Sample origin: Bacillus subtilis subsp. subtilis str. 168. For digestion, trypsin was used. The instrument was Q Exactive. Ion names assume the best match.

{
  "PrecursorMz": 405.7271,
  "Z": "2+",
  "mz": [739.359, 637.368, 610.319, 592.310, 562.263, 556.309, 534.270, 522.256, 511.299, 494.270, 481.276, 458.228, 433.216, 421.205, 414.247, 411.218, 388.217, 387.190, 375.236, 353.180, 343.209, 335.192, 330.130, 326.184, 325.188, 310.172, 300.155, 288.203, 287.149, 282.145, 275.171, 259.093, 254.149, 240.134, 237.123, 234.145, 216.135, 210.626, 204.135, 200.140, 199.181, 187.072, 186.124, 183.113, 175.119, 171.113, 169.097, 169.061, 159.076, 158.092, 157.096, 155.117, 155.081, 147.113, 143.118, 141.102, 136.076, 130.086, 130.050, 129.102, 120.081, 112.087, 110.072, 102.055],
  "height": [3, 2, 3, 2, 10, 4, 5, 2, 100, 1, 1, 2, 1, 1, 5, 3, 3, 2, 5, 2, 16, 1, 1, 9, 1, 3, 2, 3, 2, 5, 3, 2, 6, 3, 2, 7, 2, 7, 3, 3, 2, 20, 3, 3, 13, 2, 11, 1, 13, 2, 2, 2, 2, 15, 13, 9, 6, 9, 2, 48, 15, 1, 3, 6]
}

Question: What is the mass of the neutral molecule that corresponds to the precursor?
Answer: 809.440 Da; that is (m/z − 1.00728) times 2.

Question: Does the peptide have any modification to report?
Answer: Negative.

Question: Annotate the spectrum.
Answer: 112.087 (Imm-R-NH3) | 141.102 (int(PA-CO)) | 158.092 (y1-NH3) | 159.076 (a2) | 169.061 (b2-H2O) | 169.097 (int(PA)) | 175.119 (y1) | 187.072 (b2) | 240.134 (int(APA)) | 282.145 (b3-H2O) | 300.155 (b3) | 326.184 (y3-NH3) | 343.209 (y3) | 414.247 (y4) | 494.270 (y5-NH3) | 511.299 (y5)

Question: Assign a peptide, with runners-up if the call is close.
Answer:
1. DAIPAPAR	0.95